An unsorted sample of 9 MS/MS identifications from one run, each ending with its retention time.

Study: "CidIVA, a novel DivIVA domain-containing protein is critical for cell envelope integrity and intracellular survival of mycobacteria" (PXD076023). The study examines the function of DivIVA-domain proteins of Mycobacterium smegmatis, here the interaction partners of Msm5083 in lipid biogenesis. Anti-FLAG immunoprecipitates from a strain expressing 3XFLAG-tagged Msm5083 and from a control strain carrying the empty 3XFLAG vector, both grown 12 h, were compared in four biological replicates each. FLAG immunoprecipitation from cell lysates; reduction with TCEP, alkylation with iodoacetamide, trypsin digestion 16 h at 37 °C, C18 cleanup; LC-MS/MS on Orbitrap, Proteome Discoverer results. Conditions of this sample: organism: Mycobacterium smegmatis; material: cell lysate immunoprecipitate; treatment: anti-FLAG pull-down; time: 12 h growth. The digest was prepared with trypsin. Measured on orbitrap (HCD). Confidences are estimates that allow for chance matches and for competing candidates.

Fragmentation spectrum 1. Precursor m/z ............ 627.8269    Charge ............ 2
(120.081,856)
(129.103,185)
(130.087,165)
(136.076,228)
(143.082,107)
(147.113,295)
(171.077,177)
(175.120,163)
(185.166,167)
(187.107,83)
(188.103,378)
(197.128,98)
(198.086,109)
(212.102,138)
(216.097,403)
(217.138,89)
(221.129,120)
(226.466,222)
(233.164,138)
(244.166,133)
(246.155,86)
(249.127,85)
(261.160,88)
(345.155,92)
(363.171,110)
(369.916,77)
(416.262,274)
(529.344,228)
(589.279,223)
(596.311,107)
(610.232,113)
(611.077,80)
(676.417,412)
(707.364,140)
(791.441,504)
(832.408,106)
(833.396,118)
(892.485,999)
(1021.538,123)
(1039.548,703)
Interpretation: NTFTDFIAVAR
Conf.: 99%
Other contenders: none close
Annotation: 175.120 = y1 | 246.155 = y2 | 416.262 = y4 | 529.344 = y5 | 676.417 = y6 | 791.441 = y7 | 892.485 = y8 | 1039.548 = y9 | 216.097 = b2 | 363.171 = b3 | 1021.538 = y9-H2O | 198.086 = b2-H2O | 345.155 = b3-H2O | 188.103 = a2 | 233.164 = int. FI-CO | 261.160 = int. FI | 120.081 = immonium F
Recorded at 45.9 min

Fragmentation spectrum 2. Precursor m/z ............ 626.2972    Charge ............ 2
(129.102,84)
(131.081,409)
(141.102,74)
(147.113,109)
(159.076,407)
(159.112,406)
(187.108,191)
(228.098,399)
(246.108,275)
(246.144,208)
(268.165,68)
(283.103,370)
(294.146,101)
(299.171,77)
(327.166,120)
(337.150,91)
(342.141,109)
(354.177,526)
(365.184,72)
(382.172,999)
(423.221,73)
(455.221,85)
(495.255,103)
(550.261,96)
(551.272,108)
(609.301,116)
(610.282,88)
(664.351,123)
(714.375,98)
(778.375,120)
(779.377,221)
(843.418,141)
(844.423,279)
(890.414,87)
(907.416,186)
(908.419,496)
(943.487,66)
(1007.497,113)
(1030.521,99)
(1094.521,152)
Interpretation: SASVEDINAAM(ox)K
Conf.: 99%
Other contenders: none close
Annotation: 147.113 = y1 | 294.146 = y2 | 365.184 = y3 | 550.261 = y5 | 778.375 = y7 | 907.416 = y8 | 159.076 = b2 | 246.108 = b3 | 129.102 = y1-H2O | 714.375 = y7-CH4SO | 843.418 = y8-CH4SO | 228.098 = b3-H2O | 327.166 = b4-H2O | 131.081 = a2 | 299.171 = int. INA
Recorded at 16.3 min

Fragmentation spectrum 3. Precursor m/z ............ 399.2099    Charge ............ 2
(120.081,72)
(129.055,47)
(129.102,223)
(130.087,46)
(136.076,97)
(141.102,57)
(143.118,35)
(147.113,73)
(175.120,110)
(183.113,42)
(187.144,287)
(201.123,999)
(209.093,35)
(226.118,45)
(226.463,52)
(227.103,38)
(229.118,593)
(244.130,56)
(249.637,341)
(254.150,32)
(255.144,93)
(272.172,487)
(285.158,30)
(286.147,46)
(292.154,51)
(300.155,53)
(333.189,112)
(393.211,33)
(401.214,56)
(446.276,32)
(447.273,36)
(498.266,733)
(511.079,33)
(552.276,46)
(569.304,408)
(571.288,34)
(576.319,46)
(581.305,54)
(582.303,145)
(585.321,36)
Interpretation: DLAPEPR
Conf.: 98%
Other contenders: none close
Annotation: 175.120 = y1 | 272.172 = y2 | 401.214 = y3 | 498.266 = y4 | 249.637 = y4++ | 569.304 = y5 | 285.158 = y5++ | 229.118 = b2 | 300.155 = b3 | 255.144 = y2-NH3 | 552.276 = y5-NH3 | 201.123 = a2 | 209.093 = int. PE-H2O | 227.103 = int. PE
Recorded at 12.0 min

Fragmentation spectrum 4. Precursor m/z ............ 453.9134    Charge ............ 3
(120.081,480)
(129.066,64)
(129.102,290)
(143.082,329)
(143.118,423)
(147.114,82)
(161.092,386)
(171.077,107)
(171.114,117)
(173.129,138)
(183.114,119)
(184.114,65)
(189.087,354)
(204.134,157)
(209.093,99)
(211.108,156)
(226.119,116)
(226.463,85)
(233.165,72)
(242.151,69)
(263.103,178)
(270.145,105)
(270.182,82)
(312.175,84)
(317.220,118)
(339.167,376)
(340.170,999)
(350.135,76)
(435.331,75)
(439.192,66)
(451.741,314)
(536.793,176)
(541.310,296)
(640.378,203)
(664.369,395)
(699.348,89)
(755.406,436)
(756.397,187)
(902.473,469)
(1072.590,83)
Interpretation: STVGLFDVSHLGK
Conf.: 99%
Other contenders: none close
Annotation: 147.114 = y1 | 204.134 = y2 | 317.220 = y3 | 541.310 = y5 | 640.378 = y6 | 755.406 = y7 | 902.473 = y8 | 451.741 = y8++ | 536.793 = y10++ | 189.087 = b2 | 129.102 = y1-H2O | 171.077 = b2-H2O | 270.145 = b3-H2O | 161.092 = a2 | 143.118 = int. GL-CO | 171.114 = int. GL | 263.103 = int. FD | 270.182 = int. VGL | 439.192 = int. DVSH | 120.081 = immonium F
Recorded at 38.6 min

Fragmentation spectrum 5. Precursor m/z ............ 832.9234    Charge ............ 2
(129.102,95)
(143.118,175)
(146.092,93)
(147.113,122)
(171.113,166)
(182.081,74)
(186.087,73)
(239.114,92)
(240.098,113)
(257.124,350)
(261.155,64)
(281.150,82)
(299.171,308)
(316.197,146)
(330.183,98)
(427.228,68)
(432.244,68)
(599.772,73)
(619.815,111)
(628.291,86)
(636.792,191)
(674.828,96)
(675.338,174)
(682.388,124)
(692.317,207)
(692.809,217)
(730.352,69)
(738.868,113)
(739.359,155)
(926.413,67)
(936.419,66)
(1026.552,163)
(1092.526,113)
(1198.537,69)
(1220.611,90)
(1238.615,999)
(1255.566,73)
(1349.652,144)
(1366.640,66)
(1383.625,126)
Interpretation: AVQQPDGTWHIEGVK
Conf.: 99%
Other contenders: none close
Annotation: 147.113 = y1 | 432.244 = y4 | 682.388 = y6 | 1238.615 = y11 | 619.815 = y11++ | 171.113 = b2 | 299.171 = b3 | 427.228 = b4 | 129.102 = y1-H2O | 1220.611 = y11-H2O | 1349.652 = y12-NH3 | 674.828 = y12-H2O++ | 675.338 = y12-NH3++ | 738.868 = y13-H2O++ | 739.359 = y13-NH3++ | 143.118 = a2 | 257.124 = int. QQ
Recorded at 28.8 min

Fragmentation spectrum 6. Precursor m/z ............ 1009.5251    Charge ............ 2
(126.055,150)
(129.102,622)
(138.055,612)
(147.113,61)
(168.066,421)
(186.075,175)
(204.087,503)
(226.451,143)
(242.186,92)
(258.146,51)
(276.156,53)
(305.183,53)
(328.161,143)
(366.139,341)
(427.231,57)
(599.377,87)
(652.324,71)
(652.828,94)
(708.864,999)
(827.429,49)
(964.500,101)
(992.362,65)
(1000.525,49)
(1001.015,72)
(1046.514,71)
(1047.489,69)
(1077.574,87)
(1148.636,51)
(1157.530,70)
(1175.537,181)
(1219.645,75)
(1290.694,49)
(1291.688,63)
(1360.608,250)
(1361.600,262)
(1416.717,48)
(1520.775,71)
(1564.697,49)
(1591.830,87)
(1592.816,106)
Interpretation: AQQVATEAAALHTNAHVASK
Conf.: 99%
Other contenders: none close
Annotation: 147.113 = y1 | 305.183 = y3 | 827.429 = y8 | 964.500 = y9 | 1077.574 = y10 | 1148.636 = y11 | 1219.645 = y12 | 1290.694 = y13 | 1520.775 = y15 | 1591.830 = y16 | 328.161 = b3 | 427.231 = b4 | 129.102 = y1-H2O | 1000.525 = prec-H2O++ | 1001.015 = prec-NH3++ | 1291.688 = y13 13C
Recorded at 18.9 min

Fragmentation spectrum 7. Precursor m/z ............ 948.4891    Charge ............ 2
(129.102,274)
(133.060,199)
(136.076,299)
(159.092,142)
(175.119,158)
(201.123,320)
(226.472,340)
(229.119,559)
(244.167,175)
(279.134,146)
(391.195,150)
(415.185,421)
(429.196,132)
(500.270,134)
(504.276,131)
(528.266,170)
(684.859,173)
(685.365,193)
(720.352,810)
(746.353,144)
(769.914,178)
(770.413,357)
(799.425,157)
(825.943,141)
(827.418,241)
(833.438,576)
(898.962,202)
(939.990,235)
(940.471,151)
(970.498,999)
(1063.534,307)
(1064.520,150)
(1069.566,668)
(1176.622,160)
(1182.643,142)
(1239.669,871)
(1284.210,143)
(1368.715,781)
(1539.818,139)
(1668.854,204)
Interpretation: VEEGIEGLVHISELSER
Conf.: 99%
Other contenders: none close
Annotation: 175.119 = y1 | 391.195 = y3 | 504.276 = y4 | 720.352 = y6 | 833.438 = y7 | 970.498 = y8 | 1069.566 = y9 | 1182.643 = y10 | 1239.669 = y11 | 1368.715 = y12 | 684.859 = y12++ | 769.914 = y14++ | 898.962 = y16++ | 229.119 = b2 | 415.185 = b4 | 528.266 = b5 | 827.418 = b8 | 1063.534 = b10 | 1176.622 = b11 | 201.123 = a2 | 500.270 = a5 | 799.425 = a8 | 939.990 = prec-NH3++ | 429.196 = int. EEGI | 685.365 = y12++ 13C
Recorded at 44.9 min

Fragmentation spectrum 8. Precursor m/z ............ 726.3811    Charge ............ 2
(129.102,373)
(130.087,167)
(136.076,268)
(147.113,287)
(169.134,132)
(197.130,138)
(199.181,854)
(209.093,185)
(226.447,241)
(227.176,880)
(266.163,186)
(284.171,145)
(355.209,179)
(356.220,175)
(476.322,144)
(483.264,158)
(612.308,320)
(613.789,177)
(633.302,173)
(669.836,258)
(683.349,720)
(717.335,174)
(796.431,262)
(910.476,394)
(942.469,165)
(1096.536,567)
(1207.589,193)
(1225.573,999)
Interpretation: ILEGENLAEQAHK
Conf.: 99%
Other contenders: none close
Annotation: 147.113 = y1 | 284.171 = y2 | 355.209 = y3 | 483.264 = y4 | 612.308 = y5 | 683.349 = y6 | 796.431 = y7 | 910.476 = y8 | 1096.536 = y10 | 1225.573 = y11 | 669.836 = y12++ | 227.176 = b2 | 356.220 = b3 | 129.102 = y1-H2O | 130.087 = y1-NH3 | 266.163 = y2-H2O | 199.181 = a2
Recorded at 21.1 min

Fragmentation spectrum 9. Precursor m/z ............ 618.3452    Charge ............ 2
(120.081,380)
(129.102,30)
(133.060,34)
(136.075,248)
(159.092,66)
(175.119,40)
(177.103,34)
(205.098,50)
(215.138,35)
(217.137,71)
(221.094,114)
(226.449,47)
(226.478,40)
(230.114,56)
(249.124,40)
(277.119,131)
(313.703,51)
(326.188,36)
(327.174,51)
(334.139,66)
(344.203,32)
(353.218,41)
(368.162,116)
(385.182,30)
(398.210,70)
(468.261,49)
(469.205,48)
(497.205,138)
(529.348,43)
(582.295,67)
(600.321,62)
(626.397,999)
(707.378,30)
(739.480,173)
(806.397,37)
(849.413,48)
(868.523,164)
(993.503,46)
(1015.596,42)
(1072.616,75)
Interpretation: YGFEIPAALVR
Conf.: 99%
Other contenders: none close
Annotation: 175.119 = y1 | 529.348 = y5 | 626.397 = y6 | 313.703 = y6++ | 739.480 = y7 | 868.523 = y8 | 1015.596 = y9 | 1072.616 = y10 | 221.094 = b2 | 368.162 = b3 | 497.205 = b4 | 849.413 = b8 | 177.103 = int. GF-CO | 205.098 = int. GF | 249.124 = int. FE-CO | 277.119 = int. FE | 334.139 = int. GFE | 353.218 = int. IPAA | 120.081 = immonium F | 136.075 = immonium Y
Recorded at 48.0 min